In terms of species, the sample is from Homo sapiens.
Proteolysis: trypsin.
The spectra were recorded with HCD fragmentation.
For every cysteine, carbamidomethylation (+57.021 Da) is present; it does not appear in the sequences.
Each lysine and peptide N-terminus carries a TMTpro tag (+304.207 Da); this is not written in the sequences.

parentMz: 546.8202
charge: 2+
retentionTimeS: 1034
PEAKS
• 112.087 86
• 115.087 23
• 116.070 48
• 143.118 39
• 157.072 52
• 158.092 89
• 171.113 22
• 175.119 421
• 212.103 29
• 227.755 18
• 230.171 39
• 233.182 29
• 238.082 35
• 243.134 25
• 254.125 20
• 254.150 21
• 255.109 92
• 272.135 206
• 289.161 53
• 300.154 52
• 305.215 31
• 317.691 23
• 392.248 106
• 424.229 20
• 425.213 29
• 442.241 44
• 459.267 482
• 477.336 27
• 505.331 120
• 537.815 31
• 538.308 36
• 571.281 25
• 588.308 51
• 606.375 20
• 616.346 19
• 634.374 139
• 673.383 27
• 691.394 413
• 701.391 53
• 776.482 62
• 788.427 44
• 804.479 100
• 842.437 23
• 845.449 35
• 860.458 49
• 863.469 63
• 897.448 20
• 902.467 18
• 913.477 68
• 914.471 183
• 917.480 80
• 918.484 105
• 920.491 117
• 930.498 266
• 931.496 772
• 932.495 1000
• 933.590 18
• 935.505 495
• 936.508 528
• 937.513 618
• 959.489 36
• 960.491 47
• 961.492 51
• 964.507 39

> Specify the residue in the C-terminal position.
Residue: arginine (R).

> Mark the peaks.
m/z 175.119: y1+
m/z 289.161: y2+
m/z 459.267: y4+
m/z 588.308: y5+
m/z 701.391: y6+
m/z 392.248: b1+
m/z 505.331: b2+
m/z 634.374: b3+
m/z 691.394: b4+
m/z 804.479: b5+
m/z 158.092: y1-NH3+
m/z 272.135: y2-NH3+
m/z 442.241: y4-NH3+
m/z 571.281: y5-NH3+
m/z 673.383: b4-H2O+
m/z 477.336: a2+
m/z 606.375: a3+
m/z 776.482: a5+
m/z 537.815: p-H2O++
m/z 538.308: p-NH3++
m/z 300.154: int IEG
m/z 112.087: R-NH3 immonium
m/z 305.215: cleaved tag

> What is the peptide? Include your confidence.
* SIEGINR, probability 99%

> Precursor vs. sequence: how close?
The m/z calculates to 546.8203, so the error is -0.1 ppm.